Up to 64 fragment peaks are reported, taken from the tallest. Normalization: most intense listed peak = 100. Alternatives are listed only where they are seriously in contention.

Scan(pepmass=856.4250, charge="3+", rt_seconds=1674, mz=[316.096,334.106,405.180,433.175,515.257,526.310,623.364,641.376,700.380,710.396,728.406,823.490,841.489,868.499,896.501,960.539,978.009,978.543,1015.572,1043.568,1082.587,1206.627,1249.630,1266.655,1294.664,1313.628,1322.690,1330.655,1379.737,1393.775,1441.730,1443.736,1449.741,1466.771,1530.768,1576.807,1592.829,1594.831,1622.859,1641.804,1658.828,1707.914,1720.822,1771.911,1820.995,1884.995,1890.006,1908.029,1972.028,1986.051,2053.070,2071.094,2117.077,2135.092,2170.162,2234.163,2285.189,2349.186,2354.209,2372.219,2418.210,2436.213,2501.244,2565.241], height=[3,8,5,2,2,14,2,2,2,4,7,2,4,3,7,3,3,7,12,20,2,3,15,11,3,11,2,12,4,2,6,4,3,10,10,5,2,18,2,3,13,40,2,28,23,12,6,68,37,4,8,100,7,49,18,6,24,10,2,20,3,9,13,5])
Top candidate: MSDVYSILQSIPQRQIEEM[Oxidation]QR
Estimated confidence: near certain
Modified residues: oxidation on M19 | Elemental formula: C108H179N31O37S2 | Calculated mass: 2566.2520 Da | Cleavages seen: 11 of 20 | Neutral mass: 2566.253 Da | Residues whose order the peaks leave open: P12-R21
Marked peaks:
- y10, 1330.655
- y11, 1443.736
- y12, 1530.768
- y13, 1658.828
- y14, 1771.911
- y15, 1884.995
- y16, 1972.028
- y17, 2135.092
- y18, 2234.163
- y19, 2349.186
- y20, 2436.213
- b3, 334.106
- b4, 433.175
- y4-CH4SO, 515.257
- y10-CH4SO, 1266.655
- y10-NH3, 1313.628
- y11-CH4SO, 1379.737
- y12-CH4SO, 1466.771
- y13-CH4SO, 1594.831
- y13-NH3, 1641.804
- y14-CH4SO, 1707.914
- y15-CH4SO, 1820.995
- y16-CH4SO, 1908.029
- y16-NH3²⁺, 978.009
- y17-CH4SO, 2071.094
- y17-H2O, 2117.077
- y18-CH4SO, 2170.162
- y19-CH4SO, 2285.189
- y20-CH4SO, 2372.219
- y20-H2O, 2418.210
- b3-H2O, 316.096
- a4, 405.180
- int QRQI, 526.310
- int PQRQI, 623.364

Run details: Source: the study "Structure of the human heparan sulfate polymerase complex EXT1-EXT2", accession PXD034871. The sample comes from Homo sapiens. Sample conditions: strain: FreeStyle 293-F; material: purified recombinant protein complex (EXT1-EXT2); genotype: co-expression of N-terminally truncated EXT1 and EXT2 (His-tagged, secreted); extract: in-gel trypsin digest. Digest: trypsin. These spectra were measured on Q Exactive.